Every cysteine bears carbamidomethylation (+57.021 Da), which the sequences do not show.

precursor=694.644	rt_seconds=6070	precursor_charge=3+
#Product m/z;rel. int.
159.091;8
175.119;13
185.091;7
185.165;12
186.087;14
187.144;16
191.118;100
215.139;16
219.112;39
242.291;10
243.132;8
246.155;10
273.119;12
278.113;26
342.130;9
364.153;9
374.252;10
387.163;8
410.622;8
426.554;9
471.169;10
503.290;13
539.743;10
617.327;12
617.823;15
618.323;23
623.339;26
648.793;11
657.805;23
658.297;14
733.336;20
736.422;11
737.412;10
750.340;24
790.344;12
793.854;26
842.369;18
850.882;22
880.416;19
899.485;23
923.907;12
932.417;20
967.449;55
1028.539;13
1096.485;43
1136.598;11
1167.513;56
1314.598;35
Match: AFYNSGQFAESFDDEKAR (near certain)
Theoretical neutral mass: 2080.9126 Da
Matched intensity: 72%
Protein match: Hydrogenase small subunit (mbhS2, O67095)
Protein's organism: Aquifex aeolicus
Measured neutral mass: 2080.910 Da
Order not fixed by the main ion series: A1-F2, G6-Q7
Peak labels:
- 175.119: y1
- 186.087: int GQ
- 191.118: a2
- 219.112: b2
- 246.155: y2
- 273.119: int SGQ
- 278.113: int YN
- 364.153: int ESF
- 374.252: y3
- 387.163: int NSGQ
- 503.290: y4
- 539.743: y9-H2O^2
- 618.323: y5
- 648.793: y11-H2O^2
- 657.805: y11^2
- 733.336: y6
- 750.340: y13^2
- 793.854: y14^2
- 842.369: y15-NH3^2
- 850.882: y15^2
- 880.416: y7
- 923.907: y16-NH3^2
- 932.417: y16^2
- 967.449: y8
- 1096.485: y9
- 1167.513: y10
- 1314.598: y11

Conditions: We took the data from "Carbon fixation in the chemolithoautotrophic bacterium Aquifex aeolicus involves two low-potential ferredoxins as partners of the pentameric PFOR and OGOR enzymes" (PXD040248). The sample analysed here came from Aquifex aeolicus. Recorded for this sample: strain: VF5; material: cells; medium: SME mineral medium with H2/CO2 and thiosulfate; time: late exponential phase; extract: soluble fraction. Enzymatic digestion was performed using trypsin. Instrument used: Q Exactive. Fragmentation used: HCD.